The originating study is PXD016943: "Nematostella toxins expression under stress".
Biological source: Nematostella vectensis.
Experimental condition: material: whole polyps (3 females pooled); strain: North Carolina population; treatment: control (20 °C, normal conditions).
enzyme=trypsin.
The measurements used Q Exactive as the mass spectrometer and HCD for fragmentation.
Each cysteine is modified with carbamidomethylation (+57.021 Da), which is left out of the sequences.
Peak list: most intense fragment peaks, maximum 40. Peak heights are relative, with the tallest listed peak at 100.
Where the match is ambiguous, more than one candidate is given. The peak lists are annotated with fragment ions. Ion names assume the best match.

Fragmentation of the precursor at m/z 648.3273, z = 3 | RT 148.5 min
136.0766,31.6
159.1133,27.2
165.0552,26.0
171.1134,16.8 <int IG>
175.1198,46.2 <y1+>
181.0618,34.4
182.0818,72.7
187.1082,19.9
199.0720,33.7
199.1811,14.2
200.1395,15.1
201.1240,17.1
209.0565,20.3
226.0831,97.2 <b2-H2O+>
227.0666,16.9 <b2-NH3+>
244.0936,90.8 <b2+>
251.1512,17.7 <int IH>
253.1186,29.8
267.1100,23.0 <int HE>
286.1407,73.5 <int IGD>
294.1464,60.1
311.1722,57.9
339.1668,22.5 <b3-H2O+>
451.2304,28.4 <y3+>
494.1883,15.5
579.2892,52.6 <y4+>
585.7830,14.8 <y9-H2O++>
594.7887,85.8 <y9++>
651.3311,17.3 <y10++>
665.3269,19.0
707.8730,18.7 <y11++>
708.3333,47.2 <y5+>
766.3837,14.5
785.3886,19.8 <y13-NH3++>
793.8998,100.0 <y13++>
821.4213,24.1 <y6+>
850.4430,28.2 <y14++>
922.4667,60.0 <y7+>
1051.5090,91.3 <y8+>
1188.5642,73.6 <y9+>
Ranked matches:
- ENIGDLIHETLEQFER (confidence 0.99)
Mods: none | Elemental formula: C84H131N23O30 | Precursor error: +8.7 ppm | Share of listed intensity explained: 68% | Backbone bonds with an ion: 12 of 15 | Source protein: Parkin coregulated gene protein homolog (NEMVEDRAFT_v1g182272, A7RV02) | Measured neutral mass: 1941.960 Da | Residues whose order the peaks leave open: E1-N2, G4-D5, F14-E15